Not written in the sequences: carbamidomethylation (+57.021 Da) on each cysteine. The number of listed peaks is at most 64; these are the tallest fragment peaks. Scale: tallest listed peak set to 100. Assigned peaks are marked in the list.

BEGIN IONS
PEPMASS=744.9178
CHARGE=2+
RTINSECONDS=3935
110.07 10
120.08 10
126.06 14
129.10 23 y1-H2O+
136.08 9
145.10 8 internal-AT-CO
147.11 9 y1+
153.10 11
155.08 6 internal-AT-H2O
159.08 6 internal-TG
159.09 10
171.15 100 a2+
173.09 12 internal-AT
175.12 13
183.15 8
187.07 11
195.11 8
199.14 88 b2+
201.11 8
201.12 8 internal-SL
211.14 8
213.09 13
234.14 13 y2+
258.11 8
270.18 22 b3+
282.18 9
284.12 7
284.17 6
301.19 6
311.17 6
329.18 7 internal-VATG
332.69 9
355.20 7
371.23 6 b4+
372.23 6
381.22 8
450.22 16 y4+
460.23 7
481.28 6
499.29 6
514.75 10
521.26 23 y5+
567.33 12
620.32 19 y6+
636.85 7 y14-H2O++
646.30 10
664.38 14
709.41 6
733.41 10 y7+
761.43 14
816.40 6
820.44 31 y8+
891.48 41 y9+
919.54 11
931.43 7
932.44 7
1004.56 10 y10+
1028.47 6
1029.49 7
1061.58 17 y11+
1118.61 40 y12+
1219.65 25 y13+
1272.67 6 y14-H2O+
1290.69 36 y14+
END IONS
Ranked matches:
1. VVATGGLASLVASESK: 99%
Modifications: none
Formula: C64H113N17O23
Calculated monoisotopic mass: 1487.8195 Da
Intensity explained: 64%
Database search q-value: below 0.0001
Protein's organism: Myxococcus xanthus
Order taken from the database: S13-E14

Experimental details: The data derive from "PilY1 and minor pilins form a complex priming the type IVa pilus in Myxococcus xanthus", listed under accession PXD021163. This one is from Myxococcus xanthus DK 1622. Experimental condition: strain: DK1622 derivative. The enzyme used for digestion was trypsin. Mass spectrometer used: Q Exactive.